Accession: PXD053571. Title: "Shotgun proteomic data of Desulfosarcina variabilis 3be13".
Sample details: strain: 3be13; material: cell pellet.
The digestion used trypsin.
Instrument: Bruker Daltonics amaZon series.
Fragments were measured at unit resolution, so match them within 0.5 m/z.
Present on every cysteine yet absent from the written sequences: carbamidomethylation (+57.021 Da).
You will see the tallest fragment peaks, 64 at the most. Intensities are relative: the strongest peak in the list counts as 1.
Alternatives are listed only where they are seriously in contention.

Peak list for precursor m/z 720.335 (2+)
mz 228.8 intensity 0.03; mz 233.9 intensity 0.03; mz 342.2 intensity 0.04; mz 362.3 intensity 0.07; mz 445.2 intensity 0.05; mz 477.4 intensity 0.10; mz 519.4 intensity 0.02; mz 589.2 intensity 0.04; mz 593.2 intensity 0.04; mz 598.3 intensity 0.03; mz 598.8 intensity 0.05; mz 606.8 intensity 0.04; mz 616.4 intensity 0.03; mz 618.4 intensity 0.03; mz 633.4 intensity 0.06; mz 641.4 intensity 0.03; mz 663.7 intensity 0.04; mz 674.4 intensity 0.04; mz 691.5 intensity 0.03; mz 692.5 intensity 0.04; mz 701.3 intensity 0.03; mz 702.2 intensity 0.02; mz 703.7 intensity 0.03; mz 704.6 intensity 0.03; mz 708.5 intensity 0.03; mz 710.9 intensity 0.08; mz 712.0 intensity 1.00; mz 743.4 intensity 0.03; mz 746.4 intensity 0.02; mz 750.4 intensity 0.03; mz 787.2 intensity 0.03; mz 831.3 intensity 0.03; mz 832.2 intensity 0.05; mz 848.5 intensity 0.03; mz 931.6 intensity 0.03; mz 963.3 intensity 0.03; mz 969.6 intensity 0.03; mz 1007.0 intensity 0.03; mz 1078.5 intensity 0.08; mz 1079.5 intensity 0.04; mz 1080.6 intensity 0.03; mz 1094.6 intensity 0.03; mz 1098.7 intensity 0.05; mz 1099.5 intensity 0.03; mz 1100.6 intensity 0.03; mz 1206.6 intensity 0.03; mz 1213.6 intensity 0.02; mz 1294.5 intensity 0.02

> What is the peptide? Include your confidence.
NNIEFMVDDKSK [almost certain, 99%]

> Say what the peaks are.
362.3 (y(3) +KSK) | 477.4 (y(4) +D) | 691.5 (y(6) +VD) | 969.6 (y(8) +FM) | 1098.7 (y(9) +E) | 342.2 (b(3) +NNI) | 618.4 (b(5) +EF) | 848.5 (b(7) +MV) | 1078.5 (b(9) +DD) | 1206.6 (b(10) +K) | 674.4 (y(6)-17) | 831.3 (b(7)-17) | 710.9 (precursor-18^2) | 1079.5 (b(9) iso1) | 1099.5 (y(9) iso1)